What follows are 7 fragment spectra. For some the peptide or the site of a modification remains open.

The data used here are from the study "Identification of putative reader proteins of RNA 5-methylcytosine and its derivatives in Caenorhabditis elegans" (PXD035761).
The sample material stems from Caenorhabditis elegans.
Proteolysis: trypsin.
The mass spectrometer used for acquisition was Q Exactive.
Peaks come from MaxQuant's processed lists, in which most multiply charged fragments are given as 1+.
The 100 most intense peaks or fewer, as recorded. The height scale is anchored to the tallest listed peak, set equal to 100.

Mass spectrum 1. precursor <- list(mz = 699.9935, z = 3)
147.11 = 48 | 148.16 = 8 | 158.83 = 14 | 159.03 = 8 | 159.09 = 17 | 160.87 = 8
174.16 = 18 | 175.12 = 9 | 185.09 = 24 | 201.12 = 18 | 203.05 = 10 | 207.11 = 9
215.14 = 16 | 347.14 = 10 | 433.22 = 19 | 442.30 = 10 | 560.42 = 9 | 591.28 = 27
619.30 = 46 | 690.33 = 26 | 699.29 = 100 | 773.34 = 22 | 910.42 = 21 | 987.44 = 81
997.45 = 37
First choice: VDRGDETVDISGYAWSGGGR at M+1 (90%)
Backbone bonds with an ion: 8 of 19
Peak annotations: y1 175.12, y5 433.22, y6 619.30, y7 690.33, y9 910.42, y10 997.45, b7 773.34, b9 987.44, int. TV 201.12, imm(W) 159.09

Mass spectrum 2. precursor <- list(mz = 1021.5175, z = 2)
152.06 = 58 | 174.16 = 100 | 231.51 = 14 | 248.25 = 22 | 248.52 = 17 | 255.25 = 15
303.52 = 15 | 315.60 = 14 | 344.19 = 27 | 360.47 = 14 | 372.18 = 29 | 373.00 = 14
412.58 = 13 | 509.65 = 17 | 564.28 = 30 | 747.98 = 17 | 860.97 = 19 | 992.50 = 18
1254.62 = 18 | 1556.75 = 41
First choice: TGNVLSYTNVDTLVMATNK at M+1 (60%); or anything else (40%)
Peak annotations: y5 564.28, y9 992.50, y14 1556.75, b4 372.18, y3-H2O 344.19

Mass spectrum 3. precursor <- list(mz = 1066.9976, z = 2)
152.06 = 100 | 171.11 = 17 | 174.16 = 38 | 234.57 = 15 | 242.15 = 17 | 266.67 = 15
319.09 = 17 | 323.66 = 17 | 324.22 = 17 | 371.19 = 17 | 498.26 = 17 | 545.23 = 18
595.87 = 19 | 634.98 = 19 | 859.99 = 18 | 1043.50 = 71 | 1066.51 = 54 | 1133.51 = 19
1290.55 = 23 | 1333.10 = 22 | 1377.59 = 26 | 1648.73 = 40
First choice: AVAEIAAESMN(deam)GYLMFEQR at M+2 (60%); or anything else (40%)
Peak annotations: y8 1043.50, b2 171.11, b3 242.15, b4 371.19, b13-H2O 1290.55

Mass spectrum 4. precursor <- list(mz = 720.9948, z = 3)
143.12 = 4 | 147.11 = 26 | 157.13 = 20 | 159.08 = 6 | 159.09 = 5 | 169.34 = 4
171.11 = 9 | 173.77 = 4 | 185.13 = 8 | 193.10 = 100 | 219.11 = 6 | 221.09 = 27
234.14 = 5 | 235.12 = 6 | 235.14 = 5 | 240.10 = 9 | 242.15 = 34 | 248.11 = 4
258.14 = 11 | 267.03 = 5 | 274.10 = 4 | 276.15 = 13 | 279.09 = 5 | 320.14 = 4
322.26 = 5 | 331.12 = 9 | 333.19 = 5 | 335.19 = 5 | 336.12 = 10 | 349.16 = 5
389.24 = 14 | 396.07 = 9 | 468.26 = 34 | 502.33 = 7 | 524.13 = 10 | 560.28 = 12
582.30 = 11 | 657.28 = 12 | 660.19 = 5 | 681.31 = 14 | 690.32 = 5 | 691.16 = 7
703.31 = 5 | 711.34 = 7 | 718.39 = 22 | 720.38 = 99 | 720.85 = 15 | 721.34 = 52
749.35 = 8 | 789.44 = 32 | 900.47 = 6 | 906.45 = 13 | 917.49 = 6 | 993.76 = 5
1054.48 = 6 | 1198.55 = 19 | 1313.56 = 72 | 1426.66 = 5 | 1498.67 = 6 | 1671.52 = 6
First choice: GYDSAGIAIDGSN(deam)DIENPHSK (95%)
Backbone bonds with an ion: 12 of 20
Peak annotations: y1 147.11, y2 234.14, y4 468.26, y5 582.30, y6 711.34, y9 1054.48, y11 1198.55, y12 1313.56, y12++ 657.28, y13 1426.66, y14++ 749.35, b2 221.09, b3 336.12, a2 193.10, int. GI-CO 143.12, int. IA-CO 157.13, int. SA 159.08, int. GI 171.11, int. IA 185.13, int. PH 235.12, int. AGI 242.15, int. DSA 274.10, int. YD 279.09, int. DSAG 331.12, int. NPH 349.16

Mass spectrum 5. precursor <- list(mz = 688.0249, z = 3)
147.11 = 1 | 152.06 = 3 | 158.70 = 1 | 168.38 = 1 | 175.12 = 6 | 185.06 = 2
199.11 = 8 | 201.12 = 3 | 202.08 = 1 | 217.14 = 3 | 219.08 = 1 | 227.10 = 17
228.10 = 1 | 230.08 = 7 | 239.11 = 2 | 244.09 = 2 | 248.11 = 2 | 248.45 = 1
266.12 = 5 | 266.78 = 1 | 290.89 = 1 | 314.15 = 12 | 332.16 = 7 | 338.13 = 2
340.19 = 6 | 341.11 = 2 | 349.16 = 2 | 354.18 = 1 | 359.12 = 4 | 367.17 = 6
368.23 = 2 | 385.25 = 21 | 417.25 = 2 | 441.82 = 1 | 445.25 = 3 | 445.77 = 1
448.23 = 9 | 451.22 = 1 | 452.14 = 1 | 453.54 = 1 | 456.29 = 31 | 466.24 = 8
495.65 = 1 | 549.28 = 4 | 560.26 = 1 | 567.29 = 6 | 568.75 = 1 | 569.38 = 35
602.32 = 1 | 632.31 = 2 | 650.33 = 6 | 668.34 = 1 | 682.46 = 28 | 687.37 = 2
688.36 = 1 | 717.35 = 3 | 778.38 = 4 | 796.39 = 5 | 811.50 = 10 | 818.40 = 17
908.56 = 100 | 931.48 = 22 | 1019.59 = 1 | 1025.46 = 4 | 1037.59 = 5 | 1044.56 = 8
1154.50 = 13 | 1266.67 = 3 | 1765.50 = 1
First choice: GAHTVTTQNN(deam)EPELLAPLR (60%); or GAHTVTTQN(deam)NEPELLAPLR (40%)
Peak annotations under the best match: y1 175.12, y3 385.25, y4 456.29, y5 569.38, y6 682.46, y7 811.50, y8 908.56, y9 1037.59, y11 1266.67, b3 266.12, b4 367.17, b5 466.24, b6 567.29, b7 668.34, b8 796.39, b10 1025.46, b11 1154.50, y3-NH3 368.23, y8-H2O++ 445.77, y9-H2O 1019.59, b3-H2O 248.11, b4-H2O 349.16, b5-H2O 448.23, b6-H2O 549.28, b7-H2O 650.33, b8-H2O 778.38, b11-H2O++ 568.75, int. EP-CO 199.11, int. TV 201.12, int. NN(deam)-CO 202.08, int. EP 227.10, int. NN(deam) 230.08, int. HT 239.11, int. PEL 340.19, int. NN(deam)E-H2O 341.11, int. NN(deam)E 359.12, int. EP isotope 228.10

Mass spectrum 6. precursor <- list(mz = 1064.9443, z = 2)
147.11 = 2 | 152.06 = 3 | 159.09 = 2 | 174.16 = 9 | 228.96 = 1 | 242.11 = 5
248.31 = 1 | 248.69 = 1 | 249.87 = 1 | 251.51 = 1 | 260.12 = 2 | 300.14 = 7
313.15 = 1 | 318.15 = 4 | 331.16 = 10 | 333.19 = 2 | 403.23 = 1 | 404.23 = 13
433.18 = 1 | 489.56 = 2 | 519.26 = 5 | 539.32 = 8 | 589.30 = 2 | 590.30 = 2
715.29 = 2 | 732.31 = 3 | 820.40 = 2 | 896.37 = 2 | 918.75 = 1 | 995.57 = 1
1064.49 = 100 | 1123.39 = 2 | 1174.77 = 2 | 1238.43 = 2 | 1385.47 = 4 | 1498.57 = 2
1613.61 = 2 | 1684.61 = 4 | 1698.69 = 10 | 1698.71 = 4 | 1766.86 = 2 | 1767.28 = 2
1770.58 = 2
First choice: STAAIADLFDDDDEDEEEK at M+1 (99%)
Backbone bonds with an ion: 9 of 18
Peak annotations: y1 147.11, y9 1123.39, y10 1238.43, y11 1385.47, y12 1498.57, y13 1613.61, y14 1684.61, b3 260.12, b4 331.16, b3-H2O 242.11, b4-H2O 313.15

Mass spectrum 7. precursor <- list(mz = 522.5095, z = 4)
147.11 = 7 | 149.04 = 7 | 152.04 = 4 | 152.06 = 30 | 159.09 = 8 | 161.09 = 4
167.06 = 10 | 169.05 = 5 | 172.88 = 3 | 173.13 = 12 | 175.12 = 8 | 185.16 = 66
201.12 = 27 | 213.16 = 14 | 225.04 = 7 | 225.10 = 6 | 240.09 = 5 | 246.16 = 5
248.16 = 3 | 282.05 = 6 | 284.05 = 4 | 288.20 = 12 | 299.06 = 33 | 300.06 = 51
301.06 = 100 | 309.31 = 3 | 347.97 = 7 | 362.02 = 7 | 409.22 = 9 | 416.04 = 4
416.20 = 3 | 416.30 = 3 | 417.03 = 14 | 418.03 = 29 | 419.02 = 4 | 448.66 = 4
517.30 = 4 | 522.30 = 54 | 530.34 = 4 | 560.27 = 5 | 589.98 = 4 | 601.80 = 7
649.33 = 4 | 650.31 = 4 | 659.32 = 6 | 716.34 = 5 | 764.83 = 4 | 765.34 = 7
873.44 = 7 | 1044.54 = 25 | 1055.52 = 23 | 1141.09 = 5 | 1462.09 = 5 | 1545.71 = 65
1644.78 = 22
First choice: LVETVNNN(deam)FSERHEEIR (85%); or LVETVNN(deam)NFSERHEEIR (10%)
Backbone bonds with an ion: 9 of 16
Peak annotations under the best match: y1 175.12, y2 288.20, y8 1055.52, y9++ 601.80, y10++ 659.32, y11++ 716.34, y12 1545.71, y13 1644.78, b2 213.16, y10-H2O++ 650.31, y12-NH3++ 764.83, a2 185.16, y12-NH3++ isotope 765.34